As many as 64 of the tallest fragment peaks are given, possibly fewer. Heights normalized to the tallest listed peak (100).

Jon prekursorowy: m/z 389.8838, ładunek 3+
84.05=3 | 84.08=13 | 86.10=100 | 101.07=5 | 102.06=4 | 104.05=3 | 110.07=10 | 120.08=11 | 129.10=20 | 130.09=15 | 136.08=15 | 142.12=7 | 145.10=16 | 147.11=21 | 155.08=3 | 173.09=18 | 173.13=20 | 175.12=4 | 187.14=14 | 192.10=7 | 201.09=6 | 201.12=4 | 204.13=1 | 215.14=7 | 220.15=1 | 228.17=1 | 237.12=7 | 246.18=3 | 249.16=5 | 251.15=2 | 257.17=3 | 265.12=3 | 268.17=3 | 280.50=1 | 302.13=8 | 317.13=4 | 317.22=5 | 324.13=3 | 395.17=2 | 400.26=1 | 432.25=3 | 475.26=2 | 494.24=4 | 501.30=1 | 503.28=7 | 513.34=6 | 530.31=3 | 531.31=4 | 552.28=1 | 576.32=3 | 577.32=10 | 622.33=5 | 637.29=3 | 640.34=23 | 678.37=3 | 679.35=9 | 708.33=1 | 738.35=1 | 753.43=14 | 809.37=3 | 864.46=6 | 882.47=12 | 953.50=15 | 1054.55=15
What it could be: {"ITAELHADAVK": "99%"}
PTMs: none
Formula: C51H86N14O17
Error: +0.0 ppm
Matched intensity: 70%
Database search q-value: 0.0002
Protein: Exportin-2 (NEMVEDRAFT_v1g185581, A7S4K7)
Location: 902-912
Species: Nematostella vectensis
Measured neutral mass: 1166.630 Da
Ion assignments: y1 147.11, y2 246.18, y3 317.22, y4 432.25, y5 503.28, y6 640.34, y7 753.43, y8 882.47, y9 953.50, y10 1054.55, b2 215.14, y1-H2O 129.10, y1-NH3 130.09, y2-H2O 228.17, y6-H2O 622.33, y8-H2O 864.46, b3-H2O 268.17, a2 187.14, internal TA-CO 145.10, internal TA-H2O 155.08, internal TA 173.09, internal AE 201.09, internal LH 251.15, internal TAE 302.13, internal HAD 324.13, internal HADA 395.17, E-H2O immonium 84.05, K-NH3 immonium 84.08, L/I immonium 86.10, E immonium 102.06, H immonium 110.07

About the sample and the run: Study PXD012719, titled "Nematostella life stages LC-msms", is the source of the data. The biological source of the sample is Nematostella vectensis. Protein digestion was performed with trypsin. Acquisition was done on Q Exactive. Multiply charged fragments may be listed at their singly charged m/z, since the data were charge-deconvoluted.